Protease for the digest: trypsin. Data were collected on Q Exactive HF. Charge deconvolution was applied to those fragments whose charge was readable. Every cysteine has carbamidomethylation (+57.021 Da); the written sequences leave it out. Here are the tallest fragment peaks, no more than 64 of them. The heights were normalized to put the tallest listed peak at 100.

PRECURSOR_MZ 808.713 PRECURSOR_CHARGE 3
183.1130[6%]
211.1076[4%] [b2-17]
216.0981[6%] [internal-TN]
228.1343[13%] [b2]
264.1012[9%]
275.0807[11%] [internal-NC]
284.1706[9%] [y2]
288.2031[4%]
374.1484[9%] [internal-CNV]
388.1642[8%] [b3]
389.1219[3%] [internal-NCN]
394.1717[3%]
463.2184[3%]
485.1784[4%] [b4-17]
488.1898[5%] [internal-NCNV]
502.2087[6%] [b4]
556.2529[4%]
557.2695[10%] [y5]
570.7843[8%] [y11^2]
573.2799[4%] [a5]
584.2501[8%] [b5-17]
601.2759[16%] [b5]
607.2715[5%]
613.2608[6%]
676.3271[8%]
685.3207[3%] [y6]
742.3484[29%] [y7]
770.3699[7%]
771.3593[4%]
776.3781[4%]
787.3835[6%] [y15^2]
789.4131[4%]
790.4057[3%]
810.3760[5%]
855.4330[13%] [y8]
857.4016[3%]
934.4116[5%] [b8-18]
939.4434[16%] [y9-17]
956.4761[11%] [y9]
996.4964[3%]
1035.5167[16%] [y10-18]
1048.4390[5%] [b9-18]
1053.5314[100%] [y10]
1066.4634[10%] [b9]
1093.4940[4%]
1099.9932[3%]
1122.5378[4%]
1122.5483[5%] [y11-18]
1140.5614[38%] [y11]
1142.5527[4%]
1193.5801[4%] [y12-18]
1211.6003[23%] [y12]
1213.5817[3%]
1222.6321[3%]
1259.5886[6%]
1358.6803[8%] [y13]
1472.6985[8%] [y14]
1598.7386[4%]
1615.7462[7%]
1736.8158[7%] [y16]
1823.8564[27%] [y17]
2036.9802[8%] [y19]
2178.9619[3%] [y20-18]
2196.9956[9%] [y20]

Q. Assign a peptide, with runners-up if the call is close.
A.
1) LNCNVSYTNFASPTLGQGTDHK (99%)

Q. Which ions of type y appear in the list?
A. y2, y5, y6, y7, y8, y9, y10, y11, y12, y13, y14, y15, y16, y17, y19 and y20.